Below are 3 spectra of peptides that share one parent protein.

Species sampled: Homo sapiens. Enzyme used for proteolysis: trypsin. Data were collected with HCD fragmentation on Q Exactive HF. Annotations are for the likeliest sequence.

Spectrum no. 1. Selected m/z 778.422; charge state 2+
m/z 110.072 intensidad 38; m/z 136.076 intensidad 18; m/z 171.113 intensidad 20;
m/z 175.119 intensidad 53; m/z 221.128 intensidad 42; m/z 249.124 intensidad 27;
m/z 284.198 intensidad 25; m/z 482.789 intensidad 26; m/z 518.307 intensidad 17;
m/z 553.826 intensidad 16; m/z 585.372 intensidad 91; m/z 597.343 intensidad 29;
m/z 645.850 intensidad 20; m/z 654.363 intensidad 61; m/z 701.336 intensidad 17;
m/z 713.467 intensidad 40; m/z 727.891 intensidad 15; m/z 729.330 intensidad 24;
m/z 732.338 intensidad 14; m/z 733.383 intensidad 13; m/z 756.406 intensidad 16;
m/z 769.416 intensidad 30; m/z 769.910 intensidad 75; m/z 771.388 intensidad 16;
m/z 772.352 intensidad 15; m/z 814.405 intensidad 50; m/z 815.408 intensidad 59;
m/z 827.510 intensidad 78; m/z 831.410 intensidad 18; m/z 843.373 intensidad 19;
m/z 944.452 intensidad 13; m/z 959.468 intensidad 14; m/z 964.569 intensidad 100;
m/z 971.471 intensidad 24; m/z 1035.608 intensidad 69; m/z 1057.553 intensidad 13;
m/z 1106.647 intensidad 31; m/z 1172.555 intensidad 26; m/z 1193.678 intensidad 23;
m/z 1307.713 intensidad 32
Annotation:
964.569	y8
585.372	y5
827.510	y7
769.910	p-NH3^2+
1035.608	y9
654.363	y12^2+
175.119	y1
221.128	a2
713.467	y6
110.072	immonium H
1307.713	y12
1106.647	y10
769.416	p-H2O^2+
597.343	y11^2+
249.124	b2
482.789	y8^2+
729.330	b7
971.471	b9
1193.678	y11
645.850	y12-NH3^2+
843.373	b8
518.307	y9^2+
701.336	a7
553.826	y10^2+
727.891	y13^2+
Match: TFNSAAHNKPSLIR
ID confidence: 99%

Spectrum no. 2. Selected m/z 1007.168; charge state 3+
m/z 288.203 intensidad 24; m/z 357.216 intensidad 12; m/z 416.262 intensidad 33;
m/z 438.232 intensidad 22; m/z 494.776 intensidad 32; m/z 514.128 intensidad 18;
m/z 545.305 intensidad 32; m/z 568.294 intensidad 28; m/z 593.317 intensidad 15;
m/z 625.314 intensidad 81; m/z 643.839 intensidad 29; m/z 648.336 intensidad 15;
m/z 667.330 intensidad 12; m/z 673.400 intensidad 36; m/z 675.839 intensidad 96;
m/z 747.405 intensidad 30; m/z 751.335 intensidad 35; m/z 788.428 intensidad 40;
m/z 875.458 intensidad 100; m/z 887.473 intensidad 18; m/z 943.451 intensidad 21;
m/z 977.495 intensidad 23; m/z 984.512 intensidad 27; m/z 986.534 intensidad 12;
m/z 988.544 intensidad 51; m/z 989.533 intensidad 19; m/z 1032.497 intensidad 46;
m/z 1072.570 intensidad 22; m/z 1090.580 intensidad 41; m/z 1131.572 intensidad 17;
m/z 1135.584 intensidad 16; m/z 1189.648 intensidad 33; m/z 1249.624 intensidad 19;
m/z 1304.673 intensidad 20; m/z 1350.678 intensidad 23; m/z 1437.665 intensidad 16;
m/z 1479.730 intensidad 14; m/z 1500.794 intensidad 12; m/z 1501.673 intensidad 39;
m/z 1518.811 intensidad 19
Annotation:
875.458	y7
675.839	y11^2+
625.314	y10^2+
988.544	y8
1090.580	b9
788.428	y6
1501.673	y12
673.400	y5
751.335	y12^2+
416.262	y3
1189.648	b10
545.305	y4
494.776	y8^2+
747.405	b6
643.839	b11-H2O^2+
568.294	y9^2+
288.203	y2
977.495	b8
1350.678	y11
438.232	y7^2+
1072.570	b9-H2O
1304.673	b11
1518.811	b13
1249.624	y10
514.128	internal C[+47.9847]TNM[+15.9949]
1437.665	y12-CH4SO
1135.584	y9
648.336	b5
593.317	y10-CH4SO^2+
667.330	y11-NH3^2+
1500.794	b13-H2O
357.216	b3
Match: VKEYQVETIVDTLC[+47.9847]TNM[+15.9949]LSDKEQLR
ID confidence: 90%

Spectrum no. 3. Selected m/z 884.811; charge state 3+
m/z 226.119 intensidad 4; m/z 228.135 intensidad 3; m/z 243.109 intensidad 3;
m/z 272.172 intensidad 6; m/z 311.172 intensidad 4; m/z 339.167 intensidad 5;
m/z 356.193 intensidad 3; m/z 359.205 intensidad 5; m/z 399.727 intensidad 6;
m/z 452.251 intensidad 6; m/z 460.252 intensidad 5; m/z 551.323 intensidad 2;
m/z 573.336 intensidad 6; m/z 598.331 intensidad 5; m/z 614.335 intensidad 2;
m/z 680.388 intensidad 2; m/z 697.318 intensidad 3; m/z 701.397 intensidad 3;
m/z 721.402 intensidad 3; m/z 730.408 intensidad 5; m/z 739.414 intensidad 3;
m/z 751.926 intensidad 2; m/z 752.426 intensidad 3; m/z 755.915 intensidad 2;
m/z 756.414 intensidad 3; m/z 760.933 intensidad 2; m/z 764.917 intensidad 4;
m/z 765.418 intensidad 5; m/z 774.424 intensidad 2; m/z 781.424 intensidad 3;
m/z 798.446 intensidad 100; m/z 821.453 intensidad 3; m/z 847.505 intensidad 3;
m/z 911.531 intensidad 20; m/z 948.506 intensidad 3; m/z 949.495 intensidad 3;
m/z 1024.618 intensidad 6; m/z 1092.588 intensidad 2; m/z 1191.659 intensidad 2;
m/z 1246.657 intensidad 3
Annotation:
798.446	y7
911.531	y8
399.727	y7^2+
1024.618	y9
452.251	b5-NH3
573.336	y5
272.172	y2
359.205	y3
460.252	y4
339.167	b4-NH3
730.408	b14-H2O^2+
226.119	internal PQ
1246.657	b12-NH3
243.109	b3
949.495	b9-NH3
701.397	y6
356.193	b4
739.414	b14^2+
781.424	y7-NH3
228.135	internal GGL
948.506	b9-H2O
1092.588	y19^2+
551.323	b6-NH3
Match: QGGLLVNFHPSILTC[+47.9847]LLPQLTSPR
ID confidence: 90%

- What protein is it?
  Cullin-associated NEDD8-dissociated protein 1 (CAND1, Q86VP6).

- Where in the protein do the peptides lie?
  VKEYQVETIVDTLCTNMLSDKEQLR (79-103), QGGLLVNFHPSILTCLLPQLTSPR (165-188), TFNSAAHNKPSLIR (1029-1042).

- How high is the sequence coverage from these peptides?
  5% coverage, from 63 of 1230 residues.